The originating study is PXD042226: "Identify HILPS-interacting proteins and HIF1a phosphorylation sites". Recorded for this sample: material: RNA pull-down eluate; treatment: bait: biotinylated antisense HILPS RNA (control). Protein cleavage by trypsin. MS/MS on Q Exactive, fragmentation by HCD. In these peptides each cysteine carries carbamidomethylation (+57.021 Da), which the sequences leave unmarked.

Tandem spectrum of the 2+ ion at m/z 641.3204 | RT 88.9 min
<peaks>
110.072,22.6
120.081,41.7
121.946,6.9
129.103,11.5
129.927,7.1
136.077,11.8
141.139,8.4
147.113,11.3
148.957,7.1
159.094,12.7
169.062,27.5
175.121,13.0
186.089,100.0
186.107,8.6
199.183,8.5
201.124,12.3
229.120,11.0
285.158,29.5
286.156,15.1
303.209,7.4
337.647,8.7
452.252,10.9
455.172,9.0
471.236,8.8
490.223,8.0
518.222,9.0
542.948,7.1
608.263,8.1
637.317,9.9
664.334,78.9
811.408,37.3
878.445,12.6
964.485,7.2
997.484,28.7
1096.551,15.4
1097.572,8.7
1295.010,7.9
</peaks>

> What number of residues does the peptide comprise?
Residues: 11.

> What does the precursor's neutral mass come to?
1280.626 Da [(m/z − 1.00728) × 2].

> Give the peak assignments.
- 120.08: imm. F
- 129.10: y1-18
- 147.11: y1
- 159.09: imm. W
- 169.06: b2-17
- 186.09: b2
- 285.16: b3
- 286.16: int VW
- 452.25: y4
- 471.24: b4
- 664.33: y6
- 811.41: y7
- 997.48: y8
- 1096.55: y9

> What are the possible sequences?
{"GQVWFPDSAFK": "very strong, 99%"}

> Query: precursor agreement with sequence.
Theory gives m/z 641.3168; the error is then +5.7 ppm.

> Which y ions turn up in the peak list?
y1, y4, y6, y7, y8 and y9.

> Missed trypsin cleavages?
Missed cleavages: none.

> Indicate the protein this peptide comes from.
Acetyl-CoA carboxylase 1 (ACACA, Q13085), residues 2015 to 2025.